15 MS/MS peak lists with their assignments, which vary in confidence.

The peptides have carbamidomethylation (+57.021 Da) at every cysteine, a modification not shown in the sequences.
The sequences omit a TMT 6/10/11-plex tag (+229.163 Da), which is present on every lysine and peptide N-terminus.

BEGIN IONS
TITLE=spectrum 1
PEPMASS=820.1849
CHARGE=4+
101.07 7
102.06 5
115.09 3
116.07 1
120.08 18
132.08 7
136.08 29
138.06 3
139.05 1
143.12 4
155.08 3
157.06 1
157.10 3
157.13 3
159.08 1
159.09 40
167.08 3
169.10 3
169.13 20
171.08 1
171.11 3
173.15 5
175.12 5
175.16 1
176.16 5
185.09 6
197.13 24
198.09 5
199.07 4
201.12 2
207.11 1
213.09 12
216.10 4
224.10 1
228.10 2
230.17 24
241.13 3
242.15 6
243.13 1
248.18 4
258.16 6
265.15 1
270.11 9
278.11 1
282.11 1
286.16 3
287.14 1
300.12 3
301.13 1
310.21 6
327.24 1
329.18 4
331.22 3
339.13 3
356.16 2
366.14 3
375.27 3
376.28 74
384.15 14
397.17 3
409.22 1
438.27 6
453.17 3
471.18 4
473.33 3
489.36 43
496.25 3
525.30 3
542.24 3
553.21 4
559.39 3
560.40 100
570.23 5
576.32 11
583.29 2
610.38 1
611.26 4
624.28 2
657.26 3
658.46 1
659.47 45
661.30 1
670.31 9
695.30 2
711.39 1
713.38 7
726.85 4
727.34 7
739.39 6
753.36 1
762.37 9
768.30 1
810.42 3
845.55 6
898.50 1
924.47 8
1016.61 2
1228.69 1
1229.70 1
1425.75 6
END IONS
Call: S[+79.9663]VDRLDETNLAPVLQSPDGNWVALK isolated at M+2 (95%) or SVDRLDET[+79.9663]NLAPVLQSPDGNWVALK isolated at M+2 (5%)
Chemical formula: C136[13C]8H234N35[15N]2O47P | Theoretical neutral mass: 3274.7005 Da
Fragment ions (first sequence):
376.28: y1
489.36: y2
560.40: y3
659.47: y4
845.55: y5
1016.61: y7
1228.69: y9
397.17: b1
611.26: b3
670.31: b9 2+
726.85: b10 2+
762.37: b11 2+
661.30: b9-H2O 2+
1425.75: b11-H3PO4
713.38: b11-H3PO4 2+
753.36: b11-H2O 2+
143.12: int VA-CO
157.10: int SP-CO
167.08: int SP-H2O
169.10: int AP
169.13: int PV-CO
171.11: int VA
185.09: int SP
197.13: int PV
198.09: int TN-H2O
213.09: int PD
216.10: int TN
242.15: int LQ
258.16: int WV-CO
270.11: int PDG
282.11: int SPD-H2O
286.16: int WV
300.12: int SPD
301.13: int NW
310.21: int PVL
329.18: int TNL
384.15: int PDGN
438.27: int PVLQ
525.30: int PVLQS
570.23: int PDGNW
101.07: Imm-Q
102.06: Imm-E
159.09: Imm-W
230.17: cleaved tag
727.34: b10 2+ isotope
1229.70: y9 isotope

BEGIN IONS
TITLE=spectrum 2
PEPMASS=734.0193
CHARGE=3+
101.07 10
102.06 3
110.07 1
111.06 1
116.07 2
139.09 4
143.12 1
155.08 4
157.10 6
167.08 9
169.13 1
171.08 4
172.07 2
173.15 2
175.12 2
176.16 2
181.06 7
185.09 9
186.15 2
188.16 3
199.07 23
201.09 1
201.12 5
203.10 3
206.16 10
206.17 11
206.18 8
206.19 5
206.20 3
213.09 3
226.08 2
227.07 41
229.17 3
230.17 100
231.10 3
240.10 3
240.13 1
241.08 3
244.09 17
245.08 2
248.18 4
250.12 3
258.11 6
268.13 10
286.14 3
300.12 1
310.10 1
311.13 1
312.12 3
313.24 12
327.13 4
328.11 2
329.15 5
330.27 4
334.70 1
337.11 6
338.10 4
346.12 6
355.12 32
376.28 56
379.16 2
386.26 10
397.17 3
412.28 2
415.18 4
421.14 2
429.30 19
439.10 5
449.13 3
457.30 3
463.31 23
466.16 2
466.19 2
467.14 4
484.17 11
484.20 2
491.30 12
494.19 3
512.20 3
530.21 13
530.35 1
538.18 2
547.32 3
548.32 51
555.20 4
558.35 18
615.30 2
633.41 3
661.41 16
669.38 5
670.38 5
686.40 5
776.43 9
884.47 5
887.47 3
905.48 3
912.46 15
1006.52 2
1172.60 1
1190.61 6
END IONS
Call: unidentified

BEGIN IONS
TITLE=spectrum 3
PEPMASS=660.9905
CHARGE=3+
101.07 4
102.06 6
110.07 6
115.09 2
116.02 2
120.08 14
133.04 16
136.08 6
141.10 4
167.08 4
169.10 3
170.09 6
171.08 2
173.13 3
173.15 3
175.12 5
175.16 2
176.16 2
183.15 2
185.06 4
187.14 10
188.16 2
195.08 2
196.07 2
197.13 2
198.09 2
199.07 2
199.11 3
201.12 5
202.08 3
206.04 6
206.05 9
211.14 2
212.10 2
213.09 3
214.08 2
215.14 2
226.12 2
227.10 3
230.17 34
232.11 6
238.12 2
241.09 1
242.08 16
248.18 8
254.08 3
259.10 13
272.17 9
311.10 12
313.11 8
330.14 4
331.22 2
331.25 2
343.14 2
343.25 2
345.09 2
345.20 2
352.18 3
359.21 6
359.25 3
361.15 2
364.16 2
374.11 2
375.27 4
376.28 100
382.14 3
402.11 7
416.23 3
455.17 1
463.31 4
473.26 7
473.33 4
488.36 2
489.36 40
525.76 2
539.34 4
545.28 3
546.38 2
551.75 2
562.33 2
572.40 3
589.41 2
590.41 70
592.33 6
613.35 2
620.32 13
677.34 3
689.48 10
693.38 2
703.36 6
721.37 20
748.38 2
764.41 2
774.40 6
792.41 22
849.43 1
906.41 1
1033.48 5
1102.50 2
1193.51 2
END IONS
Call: unidentified

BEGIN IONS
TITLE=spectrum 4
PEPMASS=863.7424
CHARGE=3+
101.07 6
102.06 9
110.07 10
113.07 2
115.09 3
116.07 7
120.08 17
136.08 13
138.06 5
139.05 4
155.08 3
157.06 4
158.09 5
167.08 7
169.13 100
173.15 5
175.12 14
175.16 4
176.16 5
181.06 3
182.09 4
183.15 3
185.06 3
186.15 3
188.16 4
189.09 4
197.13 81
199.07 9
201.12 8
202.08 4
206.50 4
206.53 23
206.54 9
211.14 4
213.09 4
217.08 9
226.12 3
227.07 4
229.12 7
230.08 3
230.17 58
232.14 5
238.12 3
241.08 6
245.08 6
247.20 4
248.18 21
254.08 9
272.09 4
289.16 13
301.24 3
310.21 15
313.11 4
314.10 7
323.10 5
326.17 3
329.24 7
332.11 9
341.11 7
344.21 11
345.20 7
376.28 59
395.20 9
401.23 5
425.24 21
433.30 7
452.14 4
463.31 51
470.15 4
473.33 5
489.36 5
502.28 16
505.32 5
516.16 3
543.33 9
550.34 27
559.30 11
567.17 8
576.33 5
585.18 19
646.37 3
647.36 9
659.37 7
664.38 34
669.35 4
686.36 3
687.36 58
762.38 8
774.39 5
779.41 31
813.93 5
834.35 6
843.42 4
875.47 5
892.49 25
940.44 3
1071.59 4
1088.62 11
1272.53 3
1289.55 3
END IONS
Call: no peptide assigned

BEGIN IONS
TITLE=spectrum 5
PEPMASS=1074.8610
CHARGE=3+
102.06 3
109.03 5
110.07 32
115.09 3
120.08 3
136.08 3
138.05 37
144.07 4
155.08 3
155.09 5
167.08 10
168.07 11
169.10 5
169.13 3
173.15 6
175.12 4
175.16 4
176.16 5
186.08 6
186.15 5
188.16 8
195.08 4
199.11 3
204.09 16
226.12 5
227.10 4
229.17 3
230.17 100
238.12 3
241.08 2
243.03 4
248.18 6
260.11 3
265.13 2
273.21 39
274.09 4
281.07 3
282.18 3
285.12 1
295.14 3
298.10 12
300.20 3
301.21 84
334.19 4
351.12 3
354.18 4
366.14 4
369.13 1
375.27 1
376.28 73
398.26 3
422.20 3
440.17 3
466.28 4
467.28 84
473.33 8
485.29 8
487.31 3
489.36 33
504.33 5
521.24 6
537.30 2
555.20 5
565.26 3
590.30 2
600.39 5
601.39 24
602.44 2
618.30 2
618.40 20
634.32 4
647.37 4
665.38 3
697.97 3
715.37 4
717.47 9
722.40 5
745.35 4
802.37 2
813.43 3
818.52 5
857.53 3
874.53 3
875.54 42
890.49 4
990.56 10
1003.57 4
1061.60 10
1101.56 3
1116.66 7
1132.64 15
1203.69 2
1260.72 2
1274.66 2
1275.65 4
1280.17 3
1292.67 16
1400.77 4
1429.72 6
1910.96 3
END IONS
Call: no reliable match

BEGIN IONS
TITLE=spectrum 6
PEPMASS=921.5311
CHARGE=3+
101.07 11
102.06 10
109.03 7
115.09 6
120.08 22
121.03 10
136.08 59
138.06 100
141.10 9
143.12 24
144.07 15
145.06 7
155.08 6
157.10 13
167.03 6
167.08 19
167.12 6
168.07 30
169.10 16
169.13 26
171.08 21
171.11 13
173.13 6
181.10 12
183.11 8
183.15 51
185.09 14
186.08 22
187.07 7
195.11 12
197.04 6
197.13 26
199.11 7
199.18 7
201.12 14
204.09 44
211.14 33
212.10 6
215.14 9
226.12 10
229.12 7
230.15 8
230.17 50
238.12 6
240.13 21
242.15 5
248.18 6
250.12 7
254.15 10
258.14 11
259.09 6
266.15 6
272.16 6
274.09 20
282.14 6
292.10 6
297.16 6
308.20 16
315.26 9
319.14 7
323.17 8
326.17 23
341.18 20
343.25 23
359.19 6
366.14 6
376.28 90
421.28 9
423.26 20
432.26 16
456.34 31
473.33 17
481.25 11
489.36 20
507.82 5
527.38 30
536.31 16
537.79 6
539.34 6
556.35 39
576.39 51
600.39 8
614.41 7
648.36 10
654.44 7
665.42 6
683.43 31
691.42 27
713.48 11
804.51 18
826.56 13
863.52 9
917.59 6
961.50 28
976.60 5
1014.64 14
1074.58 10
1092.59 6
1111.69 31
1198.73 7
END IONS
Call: no confident match

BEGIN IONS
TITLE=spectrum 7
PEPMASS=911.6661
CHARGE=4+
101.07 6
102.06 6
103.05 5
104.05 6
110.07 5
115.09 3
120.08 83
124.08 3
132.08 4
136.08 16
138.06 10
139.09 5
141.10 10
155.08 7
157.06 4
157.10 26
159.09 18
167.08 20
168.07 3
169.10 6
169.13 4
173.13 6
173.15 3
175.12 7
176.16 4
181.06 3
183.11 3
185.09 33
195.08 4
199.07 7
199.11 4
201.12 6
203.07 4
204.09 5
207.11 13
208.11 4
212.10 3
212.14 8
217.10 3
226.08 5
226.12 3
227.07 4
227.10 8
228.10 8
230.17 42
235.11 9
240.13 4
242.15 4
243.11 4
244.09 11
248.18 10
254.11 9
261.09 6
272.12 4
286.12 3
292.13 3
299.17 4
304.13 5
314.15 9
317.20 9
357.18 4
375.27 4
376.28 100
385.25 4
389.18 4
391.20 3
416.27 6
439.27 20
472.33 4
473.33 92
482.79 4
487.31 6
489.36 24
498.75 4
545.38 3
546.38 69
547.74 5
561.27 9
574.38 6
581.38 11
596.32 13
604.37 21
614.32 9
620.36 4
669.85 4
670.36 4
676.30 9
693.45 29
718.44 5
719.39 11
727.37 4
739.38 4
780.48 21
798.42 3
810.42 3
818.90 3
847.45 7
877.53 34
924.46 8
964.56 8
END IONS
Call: unidentified

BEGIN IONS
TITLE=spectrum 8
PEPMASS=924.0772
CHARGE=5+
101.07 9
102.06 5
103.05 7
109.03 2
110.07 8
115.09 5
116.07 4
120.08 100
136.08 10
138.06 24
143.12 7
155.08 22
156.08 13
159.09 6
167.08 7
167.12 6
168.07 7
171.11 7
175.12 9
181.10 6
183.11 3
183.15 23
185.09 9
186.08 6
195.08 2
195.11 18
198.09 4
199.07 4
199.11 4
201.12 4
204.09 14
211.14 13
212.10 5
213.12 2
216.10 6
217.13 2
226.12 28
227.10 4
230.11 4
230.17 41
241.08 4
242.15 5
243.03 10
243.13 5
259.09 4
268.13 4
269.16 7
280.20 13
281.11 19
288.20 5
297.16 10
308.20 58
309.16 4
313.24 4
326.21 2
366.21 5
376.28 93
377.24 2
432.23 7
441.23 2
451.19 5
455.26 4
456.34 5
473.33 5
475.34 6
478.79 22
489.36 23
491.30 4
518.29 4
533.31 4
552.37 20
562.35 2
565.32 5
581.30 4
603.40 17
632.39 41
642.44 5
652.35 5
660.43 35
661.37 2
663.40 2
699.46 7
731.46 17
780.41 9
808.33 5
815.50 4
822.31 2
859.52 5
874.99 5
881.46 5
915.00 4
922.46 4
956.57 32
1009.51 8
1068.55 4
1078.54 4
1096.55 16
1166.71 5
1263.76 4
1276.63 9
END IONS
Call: unidentified

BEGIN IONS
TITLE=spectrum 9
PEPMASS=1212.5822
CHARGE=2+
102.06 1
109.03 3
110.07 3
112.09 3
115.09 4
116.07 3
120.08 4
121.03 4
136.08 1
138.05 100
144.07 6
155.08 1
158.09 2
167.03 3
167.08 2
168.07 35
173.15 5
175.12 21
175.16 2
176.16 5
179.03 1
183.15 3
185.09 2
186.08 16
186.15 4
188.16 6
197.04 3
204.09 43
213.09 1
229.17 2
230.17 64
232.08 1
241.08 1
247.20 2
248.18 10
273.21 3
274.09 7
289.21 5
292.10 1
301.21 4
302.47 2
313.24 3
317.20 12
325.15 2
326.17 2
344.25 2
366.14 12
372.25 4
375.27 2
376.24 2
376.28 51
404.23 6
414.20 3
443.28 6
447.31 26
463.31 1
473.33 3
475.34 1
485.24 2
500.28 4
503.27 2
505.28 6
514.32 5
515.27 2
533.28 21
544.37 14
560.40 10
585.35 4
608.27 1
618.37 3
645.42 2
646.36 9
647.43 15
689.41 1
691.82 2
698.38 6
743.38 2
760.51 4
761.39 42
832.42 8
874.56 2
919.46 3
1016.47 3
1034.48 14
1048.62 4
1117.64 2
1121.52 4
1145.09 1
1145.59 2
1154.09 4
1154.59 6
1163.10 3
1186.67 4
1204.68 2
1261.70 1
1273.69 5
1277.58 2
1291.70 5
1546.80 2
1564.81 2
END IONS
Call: unassigned

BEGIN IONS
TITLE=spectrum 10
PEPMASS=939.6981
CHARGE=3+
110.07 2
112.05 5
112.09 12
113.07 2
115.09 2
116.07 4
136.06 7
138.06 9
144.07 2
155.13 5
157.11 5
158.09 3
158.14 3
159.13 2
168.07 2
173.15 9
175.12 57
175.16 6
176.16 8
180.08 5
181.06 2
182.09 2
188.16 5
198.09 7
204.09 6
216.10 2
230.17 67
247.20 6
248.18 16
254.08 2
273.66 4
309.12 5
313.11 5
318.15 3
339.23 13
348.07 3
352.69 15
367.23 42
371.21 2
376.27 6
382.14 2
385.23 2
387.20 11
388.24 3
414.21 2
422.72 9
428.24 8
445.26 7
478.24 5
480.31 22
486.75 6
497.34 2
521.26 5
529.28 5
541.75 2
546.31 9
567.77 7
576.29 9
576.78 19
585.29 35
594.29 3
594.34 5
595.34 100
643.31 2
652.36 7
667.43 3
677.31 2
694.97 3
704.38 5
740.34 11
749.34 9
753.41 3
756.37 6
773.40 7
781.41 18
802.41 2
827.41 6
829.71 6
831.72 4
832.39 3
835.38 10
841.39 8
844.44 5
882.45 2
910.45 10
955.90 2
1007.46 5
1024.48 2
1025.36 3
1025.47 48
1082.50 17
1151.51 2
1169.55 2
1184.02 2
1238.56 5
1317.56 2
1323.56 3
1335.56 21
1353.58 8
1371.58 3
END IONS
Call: no reliable match

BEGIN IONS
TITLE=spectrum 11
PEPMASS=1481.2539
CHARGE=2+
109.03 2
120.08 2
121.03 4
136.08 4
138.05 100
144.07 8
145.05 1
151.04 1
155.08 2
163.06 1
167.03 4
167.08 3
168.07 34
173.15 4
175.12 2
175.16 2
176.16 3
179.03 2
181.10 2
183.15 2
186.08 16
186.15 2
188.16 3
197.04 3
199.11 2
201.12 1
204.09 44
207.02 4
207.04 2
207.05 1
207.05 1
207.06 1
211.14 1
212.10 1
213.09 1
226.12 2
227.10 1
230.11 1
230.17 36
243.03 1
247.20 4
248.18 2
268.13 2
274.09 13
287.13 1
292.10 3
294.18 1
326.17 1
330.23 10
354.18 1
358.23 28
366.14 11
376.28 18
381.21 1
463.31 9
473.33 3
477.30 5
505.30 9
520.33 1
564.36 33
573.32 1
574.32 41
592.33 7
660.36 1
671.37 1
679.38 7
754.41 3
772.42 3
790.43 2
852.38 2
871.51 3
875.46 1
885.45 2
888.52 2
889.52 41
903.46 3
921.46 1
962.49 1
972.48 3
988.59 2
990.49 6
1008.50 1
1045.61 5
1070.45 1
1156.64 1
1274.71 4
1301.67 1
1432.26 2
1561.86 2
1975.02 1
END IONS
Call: unassigned

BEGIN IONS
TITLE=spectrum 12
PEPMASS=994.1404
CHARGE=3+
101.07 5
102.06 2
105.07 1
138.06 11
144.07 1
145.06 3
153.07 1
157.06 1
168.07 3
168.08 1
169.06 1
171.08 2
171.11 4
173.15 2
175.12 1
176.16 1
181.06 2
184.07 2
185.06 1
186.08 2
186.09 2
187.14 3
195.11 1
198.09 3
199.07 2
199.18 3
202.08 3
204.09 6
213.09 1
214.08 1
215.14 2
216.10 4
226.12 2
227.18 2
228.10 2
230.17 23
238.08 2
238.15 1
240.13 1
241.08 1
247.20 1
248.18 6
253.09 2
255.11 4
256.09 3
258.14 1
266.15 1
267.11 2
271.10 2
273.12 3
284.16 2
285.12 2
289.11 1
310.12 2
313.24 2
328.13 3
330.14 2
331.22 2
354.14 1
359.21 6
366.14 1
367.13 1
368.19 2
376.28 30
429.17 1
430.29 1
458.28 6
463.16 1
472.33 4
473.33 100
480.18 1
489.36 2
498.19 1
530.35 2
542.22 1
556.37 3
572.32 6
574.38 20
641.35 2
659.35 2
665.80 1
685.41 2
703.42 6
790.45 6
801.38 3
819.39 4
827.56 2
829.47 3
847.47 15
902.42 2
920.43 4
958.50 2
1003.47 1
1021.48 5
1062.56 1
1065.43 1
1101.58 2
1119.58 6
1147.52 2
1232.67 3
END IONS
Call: no peptide assigned

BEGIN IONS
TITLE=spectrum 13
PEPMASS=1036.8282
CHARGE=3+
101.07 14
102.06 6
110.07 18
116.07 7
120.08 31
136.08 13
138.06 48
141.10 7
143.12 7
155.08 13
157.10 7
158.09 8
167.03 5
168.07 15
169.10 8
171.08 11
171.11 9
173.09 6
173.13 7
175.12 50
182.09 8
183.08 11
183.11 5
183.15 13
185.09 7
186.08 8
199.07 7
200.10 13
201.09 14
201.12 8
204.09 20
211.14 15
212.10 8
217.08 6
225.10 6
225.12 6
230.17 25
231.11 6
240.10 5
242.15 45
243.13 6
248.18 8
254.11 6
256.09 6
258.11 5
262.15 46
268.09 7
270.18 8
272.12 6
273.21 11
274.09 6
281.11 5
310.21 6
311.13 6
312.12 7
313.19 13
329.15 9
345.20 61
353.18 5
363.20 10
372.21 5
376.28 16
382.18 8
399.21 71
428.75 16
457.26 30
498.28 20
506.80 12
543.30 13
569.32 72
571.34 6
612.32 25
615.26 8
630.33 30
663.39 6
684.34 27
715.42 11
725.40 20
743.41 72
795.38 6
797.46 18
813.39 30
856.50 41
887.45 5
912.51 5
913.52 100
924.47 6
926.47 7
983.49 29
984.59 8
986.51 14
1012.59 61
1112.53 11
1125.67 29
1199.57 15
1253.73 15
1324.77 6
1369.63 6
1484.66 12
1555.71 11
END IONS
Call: none found

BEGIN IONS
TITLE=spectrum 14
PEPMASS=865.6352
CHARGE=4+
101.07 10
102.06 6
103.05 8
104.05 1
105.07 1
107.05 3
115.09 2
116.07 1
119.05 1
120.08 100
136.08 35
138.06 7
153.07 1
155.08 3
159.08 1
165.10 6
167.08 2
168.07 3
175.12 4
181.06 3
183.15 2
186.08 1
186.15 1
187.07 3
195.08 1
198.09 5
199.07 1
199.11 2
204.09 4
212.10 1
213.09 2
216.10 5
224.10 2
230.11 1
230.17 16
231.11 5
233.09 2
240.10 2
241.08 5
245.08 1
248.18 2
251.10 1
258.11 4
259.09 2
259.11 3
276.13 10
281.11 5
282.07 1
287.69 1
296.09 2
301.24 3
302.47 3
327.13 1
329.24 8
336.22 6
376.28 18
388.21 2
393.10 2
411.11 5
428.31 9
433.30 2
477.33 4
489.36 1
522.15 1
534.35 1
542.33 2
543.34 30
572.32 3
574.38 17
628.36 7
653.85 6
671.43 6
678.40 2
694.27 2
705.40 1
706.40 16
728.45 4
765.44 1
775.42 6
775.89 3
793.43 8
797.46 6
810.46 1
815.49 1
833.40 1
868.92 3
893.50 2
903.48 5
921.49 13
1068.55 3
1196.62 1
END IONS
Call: none found

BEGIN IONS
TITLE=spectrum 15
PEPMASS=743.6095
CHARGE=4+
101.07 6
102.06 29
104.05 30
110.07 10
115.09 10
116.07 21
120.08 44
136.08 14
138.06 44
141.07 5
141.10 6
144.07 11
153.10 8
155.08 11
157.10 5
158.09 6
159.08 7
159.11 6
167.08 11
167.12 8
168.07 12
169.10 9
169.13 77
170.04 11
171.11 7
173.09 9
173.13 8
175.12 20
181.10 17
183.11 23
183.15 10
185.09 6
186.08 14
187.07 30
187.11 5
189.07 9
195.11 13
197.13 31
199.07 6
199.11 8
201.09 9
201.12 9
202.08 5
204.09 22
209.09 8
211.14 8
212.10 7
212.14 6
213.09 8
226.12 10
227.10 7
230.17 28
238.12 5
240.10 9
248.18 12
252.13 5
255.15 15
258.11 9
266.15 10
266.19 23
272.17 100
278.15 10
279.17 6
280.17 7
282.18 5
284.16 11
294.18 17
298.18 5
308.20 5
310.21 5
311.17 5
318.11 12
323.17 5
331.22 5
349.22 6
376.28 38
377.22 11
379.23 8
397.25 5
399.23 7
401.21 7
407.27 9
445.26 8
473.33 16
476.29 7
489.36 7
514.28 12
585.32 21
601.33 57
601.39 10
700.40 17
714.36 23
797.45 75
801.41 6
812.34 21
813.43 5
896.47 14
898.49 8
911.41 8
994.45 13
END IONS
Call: none found

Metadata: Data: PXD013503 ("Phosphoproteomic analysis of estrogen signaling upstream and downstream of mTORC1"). Taxon: Homo sapiens. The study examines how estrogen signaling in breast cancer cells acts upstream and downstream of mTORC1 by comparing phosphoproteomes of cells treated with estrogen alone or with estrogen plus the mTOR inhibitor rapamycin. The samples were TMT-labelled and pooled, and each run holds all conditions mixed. What were the spectra measured on? Q Exactive.